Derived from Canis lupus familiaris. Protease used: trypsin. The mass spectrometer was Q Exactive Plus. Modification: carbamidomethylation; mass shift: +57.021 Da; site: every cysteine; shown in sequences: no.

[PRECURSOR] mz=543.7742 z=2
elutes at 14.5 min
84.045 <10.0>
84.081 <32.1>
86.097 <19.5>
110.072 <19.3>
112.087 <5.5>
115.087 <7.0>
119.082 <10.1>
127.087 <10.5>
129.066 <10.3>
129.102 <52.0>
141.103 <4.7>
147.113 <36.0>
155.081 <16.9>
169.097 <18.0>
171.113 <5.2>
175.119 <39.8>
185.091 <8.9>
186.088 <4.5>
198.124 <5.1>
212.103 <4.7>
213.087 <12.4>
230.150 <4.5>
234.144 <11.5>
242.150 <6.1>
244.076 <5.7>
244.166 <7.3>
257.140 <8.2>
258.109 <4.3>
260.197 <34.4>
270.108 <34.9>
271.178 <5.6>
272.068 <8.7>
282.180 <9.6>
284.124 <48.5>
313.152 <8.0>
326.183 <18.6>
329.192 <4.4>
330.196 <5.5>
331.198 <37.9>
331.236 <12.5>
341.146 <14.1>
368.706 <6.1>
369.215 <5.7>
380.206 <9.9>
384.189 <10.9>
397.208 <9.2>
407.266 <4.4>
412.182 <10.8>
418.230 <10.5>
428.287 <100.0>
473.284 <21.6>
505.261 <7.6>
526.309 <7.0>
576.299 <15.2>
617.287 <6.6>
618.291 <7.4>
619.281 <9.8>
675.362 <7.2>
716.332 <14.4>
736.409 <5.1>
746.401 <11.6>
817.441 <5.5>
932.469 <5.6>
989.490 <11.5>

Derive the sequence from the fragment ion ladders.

Given a precursor m/z of 543.7742 and a charge of 2+, the neutral mass equals 1085.534 Da.

y-ion ladder, read starting at the C-terminus, from H2O plus a proton (19.018):
y1 147.113: +128.095 = K
y2 234.144: +87.031 = S
y3 331.198: +97.054 = P
y4 418.230: +87.032 = S
y5 505.261: +87.031 = S
y6 576.299: +71.038 = A
y7 675.362: +99.063 = V
y8 746.401: +71.039 = A
y9 817.441: +71.040 = A
y10 932.469: +115.028 = D
y11 989.490: +57.021 = G
Delta (MH+ - last y): 97.05 = P

b ladder (N-terminus first), start = proton (1.007):
b2 155.081: +154.074 = tentatively G + P, order unknown
b3 270.108: +115.027 = D
b4 341.146: +71.038 = A
b5 412.182: +71.036 = A

So the match is PGDAAVASSPSK, and its mass works out to 1085.535 Da.

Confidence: very strong, 99%
Assigned peaks:
y1	147.113
y2	234.144
y3	331.198
y4	418.230
y5	505.261
y6	576.299
y7	675.362
y8	746.401
y9	817.441
y10	932.469
y11	989.490
b2	155.081
b3	270.108
b4	341.146
b5	412.182
y1-H2O	129.102
a2	127.087
a4	313.152
a5	384.189
internal AAV	242.150
internal DAA	258.109
imm K-NH3	84.081